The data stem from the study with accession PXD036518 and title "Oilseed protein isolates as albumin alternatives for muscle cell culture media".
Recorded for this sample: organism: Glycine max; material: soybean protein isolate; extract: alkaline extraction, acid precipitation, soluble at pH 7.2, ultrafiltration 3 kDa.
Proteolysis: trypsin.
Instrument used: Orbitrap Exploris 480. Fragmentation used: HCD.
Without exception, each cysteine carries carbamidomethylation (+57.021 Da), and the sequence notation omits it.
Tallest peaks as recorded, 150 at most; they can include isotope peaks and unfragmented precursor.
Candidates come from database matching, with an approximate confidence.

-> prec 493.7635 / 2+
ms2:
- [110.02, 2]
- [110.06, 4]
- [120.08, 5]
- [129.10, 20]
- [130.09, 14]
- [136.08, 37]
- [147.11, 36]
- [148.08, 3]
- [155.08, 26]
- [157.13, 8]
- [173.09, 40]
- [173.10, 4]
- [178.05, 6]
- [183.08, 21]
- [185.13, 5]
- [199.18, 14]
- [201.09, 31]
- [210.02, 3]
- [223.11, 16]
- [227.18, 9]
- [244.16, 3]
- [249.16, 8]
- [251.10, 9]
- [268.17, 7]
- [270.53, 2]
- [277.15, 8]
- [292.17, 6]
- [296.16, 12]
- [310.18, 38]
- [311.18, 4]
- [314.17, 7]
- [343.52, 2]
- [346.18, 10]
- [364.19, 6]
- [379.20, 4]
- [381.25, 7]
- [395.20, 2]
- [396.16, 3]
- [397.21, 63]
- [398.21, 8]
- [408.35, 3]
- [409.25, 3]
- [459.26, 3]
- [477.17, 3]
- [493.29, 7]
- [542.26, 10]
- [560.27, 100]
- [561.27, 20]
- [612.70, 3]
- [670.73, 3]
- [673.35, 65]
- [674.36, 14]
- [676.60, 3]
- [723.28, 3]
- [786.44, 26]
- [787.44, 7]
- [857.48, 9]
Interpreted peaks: y1 = 147.11, y2 = 310.18, y3 = 397.21, y4 = 560.27, y5 = 673.35, y6 = 786.44, y7 = 857.48, b2 = 201.09, b3 = 314.17, y1-H2O = 129.10, y1-NH3 = 130.09, y2-H2O = 292.17, y3-H2O = 379.20, y4-H2O = 542.26, b2-H2O = 183.08, b3-H2O = 296.16, b4-H2O = 409.25, a2 = 173.09, internal-AL-CO = 157.13, internal-AL = 185.13, internal-LL-CO = 199.18, internal-YS-CO = 223.11, internal-LL = 227.18, internal-LY-CO = 249.16, internal-YS = 251.10, internal-LY = 277.15, internal-LYS-H2O = 346.18, internal-LYS = 364.19, Imm-Y = 136.08, y2+i = 311.18, y3+i = 398.21, y4+i = 561.27, y5+i = 674.36, y6+i = 787.44
Best candidate: EALLYSYK
How sure: 99%
Molecular formula: C47H71N9O14; Calculated mass: 985.5120 Da; Error: +0.4 ppm; Precursor neutral mass: 985.512 Da; Stretches of unproven order: none